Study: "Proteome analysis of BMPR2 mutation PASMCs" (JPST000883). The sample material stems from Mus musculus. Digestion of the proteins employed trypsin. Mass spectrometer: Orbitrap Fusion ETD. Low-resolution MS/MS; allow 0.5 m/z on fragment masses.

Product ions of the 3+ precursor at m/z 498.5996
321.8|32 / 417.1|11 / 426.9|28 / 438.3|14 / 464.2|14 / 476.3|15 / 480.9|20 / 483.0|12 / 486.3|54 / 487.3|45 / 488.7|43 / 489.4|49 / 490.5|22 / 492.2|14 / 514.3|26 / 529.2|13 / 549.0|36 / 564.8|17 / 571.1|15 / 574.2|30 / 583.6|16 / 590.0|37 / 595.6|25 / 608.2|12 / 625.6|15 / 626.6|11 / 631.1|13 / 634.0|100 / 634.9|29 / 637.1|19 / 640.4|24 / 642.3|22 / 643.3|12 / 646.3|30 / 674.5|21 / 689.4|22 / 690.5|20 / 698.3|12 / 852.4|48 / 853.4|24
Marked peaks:
m/z 321.8: b6^2
m/z 426.9: y7^2
m/z 486.3: a5
m/z 514.3: b5
m/z 574.2: y5
m/z 640.4: y11^2
m/z 642.3: b6
m/z 674.5: b12^2
m/z 689.4: y6
m/z 852.4: y7
m/z 853.4: y7 13C
Peptide call: TLEGIQYDNSLLK
Conf.: 90%
PTMs: none
Calculated mass: 1492.7773 Da
Intensity explained: 32%
Cleavages seen: 6 of 12
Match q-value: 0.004
Protein's organism: Mus musculus
Precursor neutral mass: 1492.777 Da
Order taken from the database: T1-L2, E3-I5, N9-L12